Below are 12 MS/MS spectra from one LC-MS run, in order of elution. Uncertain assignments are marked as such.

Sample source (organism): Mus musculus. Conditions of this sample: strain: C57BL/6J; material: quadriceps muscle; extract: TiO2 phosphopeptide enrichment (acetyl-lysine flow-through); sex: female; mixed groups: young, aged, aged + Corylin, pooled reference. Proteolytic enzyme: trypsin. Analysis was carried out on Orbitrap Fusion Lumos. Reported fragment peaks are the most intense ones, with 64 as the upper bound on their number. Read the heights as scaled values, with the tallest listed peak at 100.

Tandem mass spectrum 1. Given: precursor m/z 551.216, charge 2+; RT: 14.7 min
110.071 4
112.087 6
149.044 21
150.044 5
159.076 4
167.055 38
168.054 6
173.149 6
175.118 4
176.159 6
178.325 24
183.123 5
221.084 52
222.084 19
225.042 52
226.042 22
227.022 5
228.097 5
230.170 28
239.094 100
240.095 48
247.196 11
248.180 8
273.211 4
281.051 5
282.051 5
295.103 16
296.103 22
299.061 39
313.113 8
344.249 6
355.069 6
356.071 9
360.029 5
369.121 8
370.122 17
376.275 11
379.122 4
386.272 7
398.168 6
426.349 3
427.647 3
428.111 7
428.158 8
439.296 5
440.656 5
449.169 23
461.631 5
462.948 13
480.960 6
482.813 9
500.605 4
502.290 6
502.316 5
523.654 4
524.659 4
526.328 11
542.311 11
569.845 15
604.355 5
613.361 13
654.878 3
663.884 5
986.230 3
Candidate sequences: none found
Precursor neutral mass: 1100.417 Da

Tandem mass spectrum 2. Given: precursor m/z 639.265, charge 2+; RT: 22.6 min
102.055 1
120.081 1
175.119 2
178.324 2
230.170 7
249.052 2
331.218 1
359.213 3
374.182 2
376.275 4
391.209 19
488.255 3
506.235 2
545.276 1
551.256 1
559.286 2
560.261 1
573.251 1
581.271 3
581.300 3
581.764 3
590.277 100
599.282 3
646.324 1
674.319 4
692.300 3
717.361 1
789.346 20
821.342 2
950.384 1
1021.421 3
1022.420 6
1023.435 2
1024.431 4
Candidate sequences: {"[+229.1629]-EEGEDFS[+79.9663]R": "90%"}
Chemical formula: C47[13C]4H78N12[15N]O23P | Calculated monoisotopic mass: 1276.5176 Da | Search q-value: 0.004 | Protein match: Histidine rich calcium binding protein (Hrc, G5E8J6) | Protein's organism: Mus musculus | Precursor neutral mass: 1276.515 Da
Peak annotations:
175.119 y1 +R
359.213 b1 +[+229.1629]-E
488.255 b2 +E
545.276 b3 +G
674.319 b4 +E
789.346 b5 +D
391.209 y3-H3PO4
506.235 y4-H3PO4
692.300 y6-H3PO4
821.342 y7-H3PO4
331.218 a1
646.324 a4
590.277 p-H3PO4++
102.055 immonium E
120.081 immonium F
230.170 tag ion

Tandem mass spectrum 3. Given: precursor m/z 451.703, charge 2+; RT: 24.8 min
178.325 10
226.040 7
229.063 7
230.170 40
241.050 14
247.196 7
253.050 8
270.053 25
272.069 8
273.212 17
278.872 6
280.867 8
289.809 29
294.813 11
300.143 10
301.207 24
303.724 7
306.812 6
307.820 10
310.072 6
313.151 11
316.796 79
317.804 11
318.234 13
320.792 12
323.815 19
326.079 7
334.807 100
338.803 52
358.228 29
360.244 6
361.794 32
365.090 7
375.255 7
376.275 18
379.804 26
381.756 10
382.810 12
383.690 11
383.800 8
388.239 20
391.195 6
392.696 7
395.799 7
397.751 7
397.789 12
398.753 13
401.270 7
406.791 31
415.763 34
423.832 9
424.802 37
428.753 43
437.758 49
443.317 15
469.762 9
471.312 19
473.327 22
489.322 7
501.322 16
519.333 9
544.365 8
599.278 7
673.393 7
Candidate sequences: not identified
Precursor neutral mass: 901.391 Da

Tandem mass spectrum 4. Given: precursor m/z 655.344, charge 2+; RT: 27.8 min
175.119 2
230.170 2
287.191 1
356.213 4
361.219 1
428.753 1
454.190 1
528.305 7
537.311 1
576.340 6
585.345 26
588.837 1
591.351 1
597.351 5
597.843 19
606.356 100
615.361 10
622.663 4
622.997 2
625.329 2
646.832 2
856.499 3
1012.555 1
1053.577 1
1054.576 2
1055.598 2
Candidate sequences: {"[+229.1629]-GS[+79.9663]PLREVSR": "55%"}
Precursor neutral mass: 1308.673 Da
Peak annotations:
175.119 y1 +R
361.219 y3 +VS
856.499 y7
428.753 y7++
287.191 b1 +[+229.1629]-G
454.190 b2 +S[+79.9663]
356.213 b2-H3PO4
606.356 p-H3PO4++
646.832 p-NH3++
230.170 tag ion

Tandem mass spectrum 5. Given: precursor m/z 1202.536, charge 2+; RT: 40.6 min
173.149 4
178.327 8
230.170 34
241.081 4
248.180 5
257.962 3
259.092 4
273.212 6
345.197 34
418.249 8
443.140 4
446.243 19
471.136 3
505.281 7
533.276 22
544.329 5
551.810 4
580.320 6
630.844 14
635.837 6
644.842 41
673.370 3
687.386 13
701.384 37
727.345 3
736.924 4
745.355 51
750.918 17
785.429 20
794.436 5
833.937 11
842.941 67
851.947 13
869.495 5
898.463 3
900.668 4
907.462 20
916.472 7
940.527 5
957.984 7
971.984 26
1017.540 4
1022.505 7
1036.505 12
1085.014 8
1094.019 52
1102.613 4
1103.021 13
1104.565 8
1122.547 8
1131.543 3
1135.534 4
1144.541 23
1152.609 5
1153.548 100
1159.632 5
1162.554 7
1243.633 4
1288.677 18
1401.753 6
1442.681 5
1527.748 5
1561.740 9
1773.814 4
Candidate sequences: {"[+229.1629]-DTSPDK[+229.1629]GELVS[+79.9663]DEEEDT": "98%"}
Chemical formula: C90[13C]8H157N20[15N]2O45P | Calculated monoisotopic mass: 2403.0620 Da | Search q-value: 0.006 | Protein match: TBC1 domain family member 2B (Tbc1d2b, Q3U0J8) | Protein's organism: Mus musculus | Precursor neutral mass: 2403.057 Da
Peak annotations:
345.197 b1 +[+229.1629]-D
446.243 b2 +T
533.276 b3 +S
745.355 b5 +PD
1102.613 b6 +K[+229.1629]
1159.632 b7 +G
1288.677 b8 +E
644.842 b8++
1401.753 b9 +L
701.384 b9++
750.918 b10++ +V
1561.740 y12-H3PO4
1773.814 y14-H3PO4
727.345 b5-H2O
635.837 b8-H2O++
785.429 b11-H3PO4++
842.941 b12-H3PO4++
907.462 b13-H3PO4++
971.984 b14-H3PO4++
1036.505 b15-H3PO4++
1094.019 b16-H3PO4++
418.249 a2
505.281 a3
1153.548 p-H3PO4++
241.081 EE-H2O internal
259.092 EE internal
544.329 K[+229.1629]GE internal
869.495 PDK[+229.1629]GEL internal
230.170 tag ion

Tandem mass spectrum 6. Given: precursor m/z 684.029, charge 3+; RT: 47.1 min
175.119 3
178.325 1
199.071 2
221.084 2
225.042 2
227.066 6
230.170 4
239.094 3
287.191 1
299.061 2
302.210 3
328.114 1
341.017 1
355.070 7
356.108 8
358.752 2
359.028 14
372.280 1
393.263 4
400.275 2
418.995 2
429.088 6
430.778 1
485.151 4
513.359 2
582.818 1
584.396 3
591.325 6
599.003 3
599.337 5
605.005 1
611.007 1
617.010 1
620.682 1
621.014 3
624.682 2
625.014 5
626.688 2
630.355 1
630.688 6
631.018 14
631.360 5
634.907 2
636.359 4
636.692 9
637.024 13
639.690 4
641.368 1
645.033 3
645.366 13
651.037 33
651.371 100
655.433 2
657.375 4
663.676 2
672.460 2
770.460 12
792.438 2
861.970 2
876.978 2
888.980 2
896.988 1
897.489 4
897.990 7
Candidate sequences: no reliable match
Precursor neutral mass: 2049.065 Da

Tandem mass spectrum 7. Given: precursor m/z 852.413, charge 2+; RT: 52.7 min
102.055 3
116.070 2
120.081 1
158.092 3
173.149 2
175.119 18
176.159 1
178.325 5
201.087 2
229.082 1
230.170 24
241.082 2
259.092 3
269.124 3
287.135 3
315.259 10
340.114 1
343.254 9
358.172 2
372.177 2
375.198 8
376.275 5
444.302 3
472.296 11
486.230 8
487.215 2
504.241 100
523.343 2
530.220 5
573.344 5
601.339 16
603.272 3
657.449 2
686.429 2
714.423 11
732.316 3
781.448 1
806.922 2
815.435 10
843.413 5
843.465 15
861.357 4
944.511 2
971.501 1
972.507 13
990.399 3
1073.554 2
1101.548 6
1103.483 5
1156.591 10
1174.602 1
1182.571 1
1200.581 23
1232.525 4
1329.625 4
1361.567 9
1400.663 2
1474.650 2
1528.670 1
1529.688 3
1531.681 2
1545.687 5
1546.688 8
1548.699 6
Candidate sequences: {"[+229.1629]-LEEAVY[+79.9663]RMMPR": "35%"}
Precursor neutral mass: 1702.811 Da
Peak annotations:
175.119 y1 +R
1103.483 y8
1232.525 y9 +E
1361.567 y10 +E
343.254 b1 +[+229.1629]-L
472.296 b2 +E
601.339 b3 +E
1529.688 b10
158.092 y1-NH3
315.259 a1
444.302 a2
573.344 a3
843.413 p-H2O++
102.055 immonium E
230.170 tag ion

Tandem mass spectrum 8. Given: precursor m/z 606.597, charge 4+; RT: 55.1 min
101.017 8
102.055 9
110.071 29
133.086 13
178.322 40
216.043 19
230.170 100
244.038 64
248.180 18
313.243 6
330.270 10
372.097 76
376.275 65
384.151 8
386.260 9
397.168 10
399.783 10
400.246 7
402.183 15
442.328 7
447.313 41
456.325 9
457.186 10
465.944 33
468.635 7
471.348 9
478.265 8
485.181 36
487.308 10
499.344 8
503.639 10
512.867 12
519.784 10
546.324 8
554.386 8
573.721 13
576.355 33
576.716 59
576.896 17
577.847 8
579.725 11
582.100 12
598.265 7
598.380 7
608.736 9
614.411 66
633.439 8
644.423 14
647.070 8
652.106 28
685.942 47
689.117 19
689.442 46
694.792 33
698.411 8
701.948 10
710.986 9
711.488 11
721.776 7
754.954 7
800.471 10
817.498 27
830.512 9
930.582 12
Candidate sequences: unknown
Precursor neutral mass: 2422.359 Da

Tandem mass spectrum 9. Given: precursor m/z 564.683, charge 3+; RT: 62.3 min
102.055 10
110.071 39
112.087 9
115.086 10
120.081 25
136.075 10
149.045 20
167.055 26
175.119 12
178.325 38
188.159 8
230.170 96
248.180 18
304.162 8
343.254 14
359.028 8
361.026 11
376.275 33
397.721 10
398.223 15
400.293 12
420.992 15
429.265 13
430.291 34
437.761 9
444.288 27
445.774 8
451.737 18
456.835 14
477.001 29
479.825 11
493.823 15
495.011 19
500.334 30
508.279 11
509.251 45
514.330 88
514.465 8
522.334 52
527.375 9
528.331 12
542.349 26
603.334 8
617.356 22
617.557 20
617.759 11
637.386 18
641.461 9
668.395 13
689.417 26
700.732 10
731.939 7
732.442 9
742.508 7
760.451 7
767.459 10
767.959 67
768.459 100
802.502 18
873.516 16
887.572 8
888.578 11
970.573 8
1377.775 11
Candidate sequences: {"[+229.1629]-AQLFLPRNFK[+229.1629]": "80%"}
Precursor neutral mass: 1691.027 Da
Peak annotations:
376.275 y1 +K[+229.1629]
637.386 y3 +NF
445.774 y5++ +PR
429.265 b2 +[+229.1629]-AQ
542.349 b3 +L
689.417 b4 +F
802.502 b5 +L
528.331 b7++ +PR
873.516 y5-NH3
112.087 immonium R-NH3
120.081 immonium F
230.170 tag ion

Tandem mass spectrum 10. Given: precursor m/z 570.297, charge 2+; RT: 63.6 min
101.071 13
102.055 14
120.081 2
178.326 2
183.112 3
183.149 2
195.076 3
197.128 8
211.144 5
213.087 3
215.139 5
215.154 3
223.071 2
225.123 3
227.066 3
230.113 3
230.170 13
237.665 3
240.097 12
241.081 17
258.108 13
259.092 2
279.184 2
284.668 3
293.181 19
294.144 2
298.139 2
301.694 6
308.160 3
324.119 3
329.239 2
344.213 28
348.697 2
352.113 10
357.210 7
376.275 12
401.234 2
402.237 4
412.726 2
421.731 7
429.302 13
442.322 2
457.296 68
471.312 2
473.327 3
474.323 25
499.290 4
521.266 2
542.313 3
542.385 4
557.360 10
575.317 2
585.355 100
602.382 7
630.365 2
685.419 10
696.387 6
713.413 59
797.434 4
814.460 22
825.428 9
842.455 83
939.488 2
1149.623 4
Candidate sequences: no confident match
Precursor neutral mass: 1138.579 Da

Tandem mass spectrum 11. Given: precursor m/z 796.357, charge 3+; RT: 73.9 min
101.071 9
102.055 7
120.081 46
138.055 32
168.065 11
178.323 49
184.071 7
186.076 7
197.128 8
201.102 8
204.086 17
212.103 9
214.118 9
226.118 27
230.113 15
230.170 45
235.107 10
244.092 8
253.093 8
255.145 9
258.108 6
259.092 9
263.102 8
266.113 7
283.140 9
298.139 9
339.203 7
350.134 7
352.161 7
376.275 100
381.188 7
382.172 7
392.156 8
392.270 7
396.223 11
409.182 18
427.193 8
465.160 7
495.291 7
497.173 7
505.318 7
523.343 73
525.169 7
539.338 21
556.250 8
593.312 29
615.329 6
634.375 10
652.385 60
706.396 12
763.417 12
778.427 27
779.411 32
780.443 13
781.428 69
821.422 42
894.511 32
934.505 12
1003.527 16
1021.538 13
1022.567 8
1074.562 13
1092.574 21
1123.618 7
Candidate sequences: unknown
Precursor neutral mass: 2386.049 Da

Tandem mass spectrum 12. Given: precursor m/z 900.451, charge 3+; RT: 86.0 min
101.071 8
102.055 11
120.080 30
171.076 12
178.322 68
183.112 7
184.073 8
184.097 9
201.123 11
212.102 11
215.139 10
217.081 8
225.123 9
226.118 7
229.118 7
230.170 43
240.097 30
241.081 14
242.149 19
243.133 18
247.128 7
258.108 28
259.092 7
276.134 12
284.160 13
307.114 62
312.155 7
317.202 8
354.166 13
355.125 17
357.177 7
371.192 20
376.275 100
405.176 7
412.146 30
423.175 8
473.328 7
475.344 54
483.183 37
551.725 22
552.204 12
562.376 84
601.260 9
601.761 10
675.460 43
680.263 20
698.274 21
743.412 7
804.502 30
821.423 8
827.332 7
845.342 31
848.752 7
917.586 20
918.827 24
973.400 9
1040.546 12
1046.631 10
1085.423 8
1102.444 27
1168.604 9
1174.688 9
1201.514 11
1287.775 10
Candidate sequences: {"[+42.0106]-S[+79.9663]QDGASQFQEVILQELELSVK[+229.1629]": "98%"}
Chemical formula: C112[13C]4H189N27[15N]O43P | Calculated monoisotopic mass: 2698.3305 Da | Protein match: UTP--glucose-1-phosphate uridylyltransferase (Ugp2, Q91ZJ5) | Protein's organism: Mus musculus | Precursor neutral mass: 2698.331 Da
Peak annotations:
376.275 y1 +K[+229.1629]
475.344 y2 +V
562.376 y3 +S
675.460 y4 +L
804.502 y5 +E
917.586 y6 +L
1046.631 y7 +E
1174.688 y8 +Q
1287.775 y9 +L
240.097 b2-H3PO4
355.125 b3-H3PO4
412.146 b4-H3PO4
483.183 b5-H3PO4
698.274 b7-H3PO4
845.342 b8-H3PO4
973.400 b9-H3PO4
1102.444 b10-H3PO4
1201.514 b11-H3PO4
183.112 LS-H2O internal
201.123 LS internal
215.139 EL-CO internal
225.123 EL-H2O internal
229.118 EV internal
242.149 LQ internal
243.133 EL internal
258.108 QE internal
276.134 QF internal
357.177 QEV internal
371.192 LQE internal
405.176 FQE internal
101.071 immonium Q
102.055 immonium E
120.080 immonium F
230.170 tag ion